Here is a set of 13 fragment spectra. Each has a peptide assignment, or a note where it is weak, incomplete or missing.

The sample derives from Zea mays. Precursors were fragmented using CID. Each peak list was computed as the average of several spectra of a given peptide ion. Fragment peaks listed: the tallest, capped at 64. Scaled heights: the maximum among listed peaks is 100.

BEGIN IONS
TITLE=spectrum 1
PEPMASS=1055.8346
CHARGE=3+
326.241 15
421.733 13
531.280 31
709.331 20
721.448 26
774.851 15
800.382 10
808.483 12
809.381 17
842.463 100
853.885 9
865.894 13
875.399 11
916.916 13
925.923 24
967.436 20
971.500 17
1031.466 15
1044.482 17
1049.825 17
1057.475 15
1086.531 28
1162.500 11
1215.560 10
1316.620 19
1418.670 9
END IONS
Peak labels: y4 = 531.280; y7 = 842.463; y7^2 = 421.733; y8 = 971.500; y9 = 1086.531; y10 = 1215.560; y11 = 1316.620; y12^2 = 709.331; y13^2 = 774.851; y15^2 = 853.885; b3 = 326.241; b7 = 721.448; b8 = 808.483; precursor-H2O^3 = 1049.825
Ranked matches:
1) LIVGPQLSDGSYNDGTMTTEDEPTLDQLR	high

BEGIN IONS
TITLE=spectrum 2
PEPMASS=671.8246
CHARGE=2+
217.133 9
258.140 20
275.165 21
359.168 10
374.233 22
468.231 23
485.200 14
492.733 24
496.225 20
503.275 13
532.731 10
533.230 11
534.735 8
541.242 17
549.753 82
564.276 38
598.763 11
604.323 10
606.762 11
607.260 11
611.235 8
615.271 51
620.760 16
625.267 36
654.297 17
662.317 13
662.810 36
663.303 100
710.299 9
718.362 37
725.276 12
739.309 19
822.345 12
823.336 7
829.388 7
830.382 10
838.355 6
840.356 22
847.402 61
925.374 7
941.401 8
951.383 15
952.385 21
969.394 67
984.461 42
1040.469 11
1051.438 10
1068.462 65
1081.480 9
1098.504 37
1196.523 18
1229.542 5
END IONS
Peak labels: y2 = 275.165; y3 = 374.233; y4 = 503.275; y5 = 604.323; y6 = 718.362; y7 = 847.402; y8 = 984.461; y8^2 = 492.733; y9 = 1098.504; y9^2 = 549.753; y10 = 1229.542; y10^2 = 615.271; b3 = 359.168; b4 = 496.225; b5 = 625.267; b6 = 739.309; b7 = 840.356; b8 = 969.394; b8^2 = 485.200; b9 = 1068.462; b9^2 = 534.735; b10 = 1196.523; b10^2 = 598.763; y2-NH3 = 258.140; y7-H2O = 829.388; y7-NH3 = 830.382; y9-NH3 = 1081.480; y9-NH3^2 = 541.242; y10-NH3^2 = 606.762; b5-H2O = 607.260; b7-H2O = 822.345; b7-NH3 = 823.336; b8-H2O = 951.383; b9-NH3 = 1051.438; a2 = 217.133; a4 = 468.231; a8 = 941.401; a9 = 1040.469; precursor-H2O^2 = 662.810; precursor-NH3^2 = 663.303
Ranked matches:
1) LMNHENTEVQK	very high

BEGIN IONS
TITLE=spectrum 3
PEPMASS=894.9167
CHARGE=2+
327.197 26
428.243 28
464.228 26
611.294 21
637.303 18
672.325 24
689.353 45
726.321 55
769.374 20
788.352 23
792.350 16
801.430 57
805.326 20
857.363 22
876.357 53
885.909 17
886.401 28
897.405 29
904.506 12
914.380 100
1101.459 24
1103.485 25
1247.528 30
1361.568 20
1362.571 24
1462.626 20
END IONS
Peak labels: y4 = 464.228; y5 = 611.294; y6 = 726.321; y7 = 857.363; y8 = 914.380; y10 = 1247.528; y11 = 1361.568; y12 = 1462.626; y13^2 = 788.352; b3 = 327.197; b4 = 428.243; b6 = 689.353; b6-NH3 = 672.325; precursor-H2O^2 = 885.909; precursor-NH3^2 = 886.401; y11 isotope = 1362.571
Ranked matches:
1) NVLTNFWGMN(+0.98)FTTDK	very high

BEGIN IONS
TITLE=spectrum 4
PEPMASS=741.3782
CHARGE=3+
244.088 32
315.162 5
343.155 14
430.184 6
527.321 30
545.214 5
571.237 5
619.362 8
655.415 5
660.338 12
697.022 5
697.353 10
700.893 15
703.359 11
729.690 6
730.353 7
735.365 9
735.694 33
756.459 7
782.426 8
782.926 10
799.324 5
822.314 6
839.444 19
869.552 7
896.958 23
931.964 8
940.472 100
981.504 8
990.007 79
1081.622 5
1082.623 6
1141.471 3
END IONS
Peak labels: y5 = 527.321; y6 = 655.415; y7 = 756.459; y8 = 869.552; y10 = 1081.622; y11^2 = 619.362; y12^2 = 700.893; y13^2 = 782.426; y14^2 = 839.444; y15^2 = 896.958; y16^2 = 940.472; y17^2 = 990.007; y17^3 = 660.338; b2 = 244.088; b3 = 343.155; b4 = 430.184; b5 = 545.214; b7 = 822.314; b9 = 1141.471; b9^2 = 571.237; y16-NH3^2 = 931.964; y17-NH3^2 = 981.504; a3 = 315.162; precursor-H2O^3 = 735.365; precursor-NH3^3 = 735.694; y13^2 isotope = 782.926; y10 isotope = 1082.623
Ranked matches:
1) N(+0.98)QVSDNYYRPDLTKPALAR	moderate
2) NQ(+0.98)VSDNYYRPDLTKPALAR	very low
Localization is not certain.

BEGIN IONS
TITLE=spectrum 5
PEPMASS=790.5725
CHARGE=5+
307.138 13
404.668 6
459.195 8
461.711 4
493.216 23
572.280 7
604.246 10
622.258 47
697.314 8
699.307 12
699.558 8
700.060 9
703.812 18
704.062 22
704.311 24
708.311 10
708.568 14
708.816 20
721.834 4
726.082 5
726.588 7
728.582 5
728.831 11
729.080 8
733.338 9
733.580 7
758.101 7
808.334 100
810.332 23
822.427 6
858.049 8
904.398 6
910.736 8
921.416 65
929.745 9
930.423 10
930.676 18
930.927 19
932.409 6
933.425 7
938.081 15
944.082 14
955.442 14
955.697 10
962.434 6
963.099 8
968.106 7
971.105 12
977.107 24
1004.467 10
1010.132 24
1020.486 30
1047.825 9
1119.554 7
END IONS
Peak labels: y2 = 307.138; y3 = 493.216; y4 = 622.258; y5 = 808.334; y5^2 = 404.668; y6 = 921.416; y7 = 1020.486; y8 = 1119.554; b4 = 459.195; b5 = 572.280; b7 = 822.427; b26^3 = 944.082; b27^3 = 977.107; b28^3 = 1010.132; b29^3 = 1047.825; y4-H2O = 604.246; y6-NH3 = 904.398
Ranked matches:
1) MVNNIHLNFDAFHGDKDHGGVHDGTTVVLWEWC(+57.02)K	high

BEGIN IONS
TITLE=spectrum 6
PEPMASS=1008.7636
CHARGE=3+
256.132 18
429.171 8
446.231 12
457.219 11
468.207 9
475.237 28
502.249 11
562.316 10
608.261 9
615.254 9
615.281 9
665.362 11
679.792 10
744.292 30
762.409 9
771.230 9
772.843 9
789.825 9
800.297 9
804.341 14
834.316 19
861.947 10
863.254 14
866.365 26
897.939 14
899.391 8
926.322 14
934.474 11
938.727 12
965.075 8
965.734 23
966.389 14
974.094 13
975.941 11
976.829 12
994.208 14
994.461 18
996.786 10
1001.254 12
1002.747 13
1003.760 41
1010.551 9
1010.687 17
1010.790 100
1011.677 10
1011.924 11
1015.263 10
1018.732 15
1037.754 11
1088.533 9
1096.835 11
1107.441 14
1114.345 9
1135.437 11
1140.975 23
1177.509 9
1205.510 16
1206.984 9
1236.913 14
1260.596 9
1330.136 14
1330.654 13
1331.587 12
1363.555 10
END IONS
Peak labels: y3 = 475.237; y17^2 = 1140.975; y18^2 = 1205.510; y22^3 = 965.075; b4 = 429.171; b5 = 615.254; b6 = 744.292; b9 = 1107.441; y3-H2O = 457.219; precursor-H2O^3 = 1002.747
Ranked matches:
1) MPAEWEPHEQC(+57.02)WMGWPERPDNWR	low

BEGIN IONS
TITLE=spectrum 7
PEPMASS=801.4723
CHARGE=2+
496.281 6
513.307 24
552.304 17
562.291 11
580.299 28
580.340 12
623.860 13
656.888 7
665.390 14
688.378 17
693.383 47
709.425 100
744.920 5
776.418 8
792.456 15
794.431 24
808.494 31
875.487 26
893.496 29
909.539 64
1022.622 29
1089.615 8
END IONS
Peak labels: y4 = 513.307; y6 = 709.425; y7 = 808.494; y8 = 909.539; y9 = 1022.622; y10^2 = 580.340; y11^2 = 623.860; y12^2 = 688.378; y13^2 = 744.920; b5 = 580.299; b6 = 693.383; b7 = 794.431; b8 = 893.496; b10 = 1089.615; y4-NH3 = 496.281; b5-H2O = 562.291; b7-H2O = 776.418; b8-H2O = 875.487; a5 = 552.304; a6 = 665.390; precursor-H2O^2 = 792.456
Ranked matches:
1) LIESHLTVPVPLQR	very high

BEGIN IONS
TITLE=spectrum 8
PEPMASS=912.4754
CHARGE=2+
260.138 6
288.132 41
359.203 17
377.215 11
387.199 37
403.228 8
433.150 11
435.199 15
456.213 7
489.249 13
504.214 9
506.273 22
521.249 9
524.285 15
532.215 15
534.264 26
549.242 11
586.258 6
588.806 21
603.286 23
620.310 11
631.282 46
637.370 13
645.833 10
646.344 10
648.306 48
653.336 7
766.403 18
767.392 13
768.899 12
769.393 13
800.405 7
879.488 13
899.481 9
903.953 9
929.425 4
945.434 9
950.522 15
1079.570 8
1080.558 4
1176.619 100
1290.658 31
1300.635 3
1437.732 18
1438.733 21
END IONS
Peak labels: y3 = 377.215; y4 = 524.285; y5 = 637.370; y6 = 766.403; y7 = 879.488; y8 = 950.522; y9 = 1079.570; y10 = 1176.619; y10^2 = 588.806; y11 = 1290.658; y11^2 = 645.833; y12 = 1437.732; y13^2 = 768.899; b3 = 288.132; b4 = 387.199; b5 = 534.264; b6 = 648.306; b9 = 945.434; b12 = 1300.635; y3-H2O = 359.203; y4-H2O = 506.273; b6-NH3 = 631.282; a3 = 260.138; a6 = 620.310; precursor-NH3^2 = 903.953; internal GVVF = 403.228; internal PEALEL = 653.336; y11^2 isotope = 646.344; y13^2 isotope = 769.393; y9 isotope = 1080.558; y12 isotope = 1438.733
Ranked matches:
1) MGVVFNPEALELFVMK	very high

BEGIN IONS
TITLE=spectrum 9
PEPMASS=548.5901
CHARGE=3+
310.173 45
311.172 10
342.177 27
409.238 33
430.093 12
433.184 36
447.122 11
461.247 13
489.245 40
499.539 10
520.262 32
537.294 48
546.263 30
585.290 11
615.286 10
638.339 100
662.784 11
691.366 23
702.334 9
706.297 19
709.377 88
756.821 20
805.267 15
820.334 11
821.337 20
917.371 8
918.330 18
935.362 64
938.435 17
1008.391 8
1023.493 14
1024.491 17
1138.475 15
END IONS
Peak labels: y2 = 310.173; y3 = 409.238; y4 = 537.294; y5 = 638.339; y6 = 709.377; y8 = 938.435; b3 = 342.177; b4 = 489.245; b5 = 546.263; b6 = 706.297; b7 = 820.334; b8 = 935.362; y4-NH3 = 520.262; y6-H2O = 691.366; y10-NH3 = 1138.475; y13-H2O^2 = 756.821; b8-NH3 = 918.330; a4 = 461.247; internal PMFG = 433.184; internal GC(+57.02)ND = 447.122; y2 isotope = 311.172
Ranked matches:
1) LPMFGC(+57.02)NDATQVYK	very high
Species: Zea mays

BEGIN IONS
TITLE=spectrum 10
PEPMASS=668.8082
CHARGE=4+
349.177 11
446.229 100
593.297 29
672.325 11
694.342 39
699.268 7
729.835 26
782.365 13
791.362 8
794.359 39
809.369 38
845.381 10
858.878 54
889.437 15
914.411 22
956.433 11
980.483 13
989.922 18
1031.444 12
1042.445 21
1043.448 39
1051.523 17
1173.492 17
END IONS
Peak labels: y3 = 349.177; y4 = 446.229; y5 = 593.297; y6 = 694.342; y7 = 809.369; y8 = 956.433; b8 = 889.437; b12^2 = 672.325; b13^2 = 729.835; b14^2 = 794.359; b15^2 = 858.878; b17^2 = 989.922; y7-H2O = 791.362; b18-H2O^2 = 1031.444; internal PDELDE = 699.268
Ranked matches:
1) LSHAELTHPDELDEEFDTFPSSR	high

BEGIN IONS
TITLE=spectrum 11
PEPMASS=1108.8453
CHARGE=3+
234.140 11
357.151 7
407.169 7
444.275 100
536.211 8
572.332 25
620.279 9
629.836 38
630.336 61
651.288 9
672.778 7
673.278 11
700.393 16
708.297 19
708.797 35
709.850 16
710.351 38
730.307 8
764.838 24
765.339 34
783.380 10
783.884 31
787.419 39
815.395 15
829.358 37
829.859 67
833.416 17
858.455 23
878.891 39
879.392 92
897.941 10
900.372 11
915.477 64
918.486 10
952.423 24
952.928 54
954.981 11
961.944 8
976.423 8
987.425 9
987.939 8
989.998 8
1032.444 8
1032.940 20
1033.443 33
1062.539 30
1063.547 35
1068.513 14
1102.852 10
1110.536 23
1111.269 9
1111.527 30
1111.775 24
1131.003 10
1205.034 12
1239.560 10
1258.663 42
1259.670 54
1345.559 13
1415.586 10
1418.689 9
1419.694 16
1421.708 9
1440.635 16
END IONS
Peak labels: y2 = 234.140; y4 = 444.275; y5 = 572.332; y6 = 700.393; y7 = 787.419; y8 = 858.455; y9 = 915.477; y10 = 1062.539; y12 = 1258.663; y12^2 = 629.836; y13 = 1418.689; y13^2 = 709.850; y14^2 = 783.380; internal C(+57.02)PV = 357.151; internal VFC(+57.02) = 407.169; internal EVFC(+57.02) = 536.211; y10 isotope = 1063.547; y12 isotope = 1259.670
Ranked matches:
1) N(+0.98)LAGGSN(+0.98)DGN(+0.98)SDELALEVFC(+57.02)PVFGASQQPISK	high

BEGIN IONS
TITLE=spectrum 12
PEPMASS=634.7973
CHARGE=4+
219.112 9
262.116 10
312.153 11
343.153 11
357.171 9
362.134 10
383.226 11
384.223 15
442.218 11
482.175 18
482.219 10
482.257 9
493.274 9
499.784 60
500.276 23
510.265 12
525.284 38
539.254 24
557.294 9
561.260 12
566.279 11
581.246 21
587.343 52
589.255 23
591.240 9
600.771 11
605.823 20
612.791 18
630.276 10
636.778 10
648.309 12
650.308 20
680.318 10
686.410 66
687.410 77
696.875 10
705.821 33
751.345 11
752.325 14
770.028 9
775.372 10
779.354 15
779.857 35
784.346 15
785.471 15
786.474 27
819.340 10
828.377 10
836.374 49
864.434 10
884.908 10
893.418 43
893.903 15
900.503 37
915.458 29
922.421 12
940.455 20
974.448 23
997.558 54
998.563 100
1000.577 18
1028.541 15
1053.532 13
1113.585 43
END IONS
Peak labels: y5 = 525.284; y8^2 = 442.218; y9 = 940.455; y10^2 = 539.254; y11^2 = 612.791; y12^2 = 648.309; y13^2 = 705.821; y14^2 = 779.354; y15^2 = 836.374; y17^2 = 974.448; b3 = 362.134; b5 = 589.255; b6 = 752.325; b8-CH4SO = 915.458; a2 = 219.112; a5 = 561.260; internal N(+0.98)NI = 343.153
Ranked matches:
1) M(+15.99)VN(+0.98)NIYLNFDAFHGDKDHGGVR	high
2) M(+15.99)VNN(+0.98)IYLNFDAFHGDKDHGGVR	very low
Localization is not certain.

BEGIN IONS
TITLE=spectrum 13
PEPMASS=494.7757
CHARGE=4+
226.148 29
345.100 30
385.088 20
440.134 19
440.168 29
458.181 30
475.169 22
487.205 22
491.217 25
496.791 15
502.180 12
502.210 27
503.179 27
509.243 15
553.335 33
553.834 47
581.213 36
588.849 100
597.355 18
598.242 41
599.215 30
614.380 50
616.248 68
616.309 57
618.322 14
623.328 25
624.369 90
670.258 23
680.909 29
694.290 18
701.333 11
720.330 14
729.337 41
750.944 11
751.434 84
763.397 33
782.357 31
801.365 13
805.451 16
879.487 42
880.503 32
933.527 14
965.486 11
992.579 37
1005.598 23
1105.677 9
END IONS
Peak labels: y5 = 614.380; y6 = 751.434; y7 = 879.487; y8 = 992.579; y8^2 = 496.791; y9^2 = 553.335; y10^2 = 588.849; y11^2 = 624.369; y12^2 = 680.909; b4 = 458.181; b6 = 616.248; b7 = 729.337; y2-H2O = 226.148; y5-NH3 = 597.355; y14-H2O^2 = 750.944; b4-H2O = 440.168; b6-H2O = 598.242; b6-NH3 = 599.215; b8-H2O = 782.357; a7 = 701.333; internal N(+0.98)NN(+0.98) = 345.100; y7 isotope = 880.503
Ranked matches:
1) LN(+0.98)NN(+0.98)GTLAALLQHELKPK	moderate
2) LNN(+0.98)N(+0.98)GTLAALLQHELKPK	very low
3) LN(+0.98)N(+0.98)NGTLAALLQHELKPK	very low
Localization is not certain.